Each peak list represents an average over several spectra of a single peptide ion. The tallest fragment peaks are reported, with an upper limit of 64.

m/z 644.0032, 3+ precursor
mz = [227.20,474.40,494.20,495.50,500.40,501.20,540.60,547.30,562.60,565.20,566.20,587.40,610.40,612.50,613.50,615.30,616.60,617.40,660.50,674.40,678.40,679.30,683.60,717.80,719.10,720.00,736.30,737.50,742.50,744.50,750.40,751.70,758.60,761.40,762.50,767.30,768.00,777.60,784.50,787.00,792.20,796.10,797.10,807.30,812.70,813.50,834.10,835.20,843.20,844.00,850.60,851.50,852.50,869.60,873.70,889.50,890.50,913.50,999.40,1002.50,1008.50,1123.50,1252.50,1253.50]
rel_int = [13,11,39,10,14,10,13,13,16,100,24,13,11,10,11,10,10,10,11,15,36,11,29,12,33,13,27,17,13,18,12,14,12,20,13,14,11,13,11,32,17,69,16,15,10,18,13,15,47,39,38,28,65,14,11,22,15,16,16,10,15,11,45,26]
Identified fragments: 227.20 [b2], 494.20 [y4 or b5], 540.60 [y10^2], 547.30 [y5-H2O], 562.60 [b12^2], 565.20 [y5], 566.20 [y5 isotope], 674.40 [b14-H2O^2], 678.40 [y6], 679.30 [y6 isotope], 683.60 [b14^2], 719.10 [b15^2 or y14^2], 767.30 [y15^2], 787.00 [y16-H2O^2], 796.10 [y16^2], 807.30 [y7], 834.10 [b17-H2O^2], 843.20 [b17^2], 850.60 [b9], 852.50 [y17^2], 869.60 [b18-H2O^2], 1008.50 [b11], 1123.50 [b12], 1252.50 [b13], 1253.50 [b13 isotope]
Possible sequences:
1. LLIGPEGGLSADEIAM[Oxidation]TAR | 0.99
Modified residues: oxidation on M16
Chemical formula: C82H140N22O29S
Backbone bonds with an ion: 9 of 18
Protein: Ribosomal RNA small subunit methyltransferase E (rsmE, P0AGL7)
Position in protein: 191-209

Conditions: Sampled organism(s): Escherichia coli. Ion dissociation was performed by CID. Expect fragment mass errors of up to 0.5 m/z.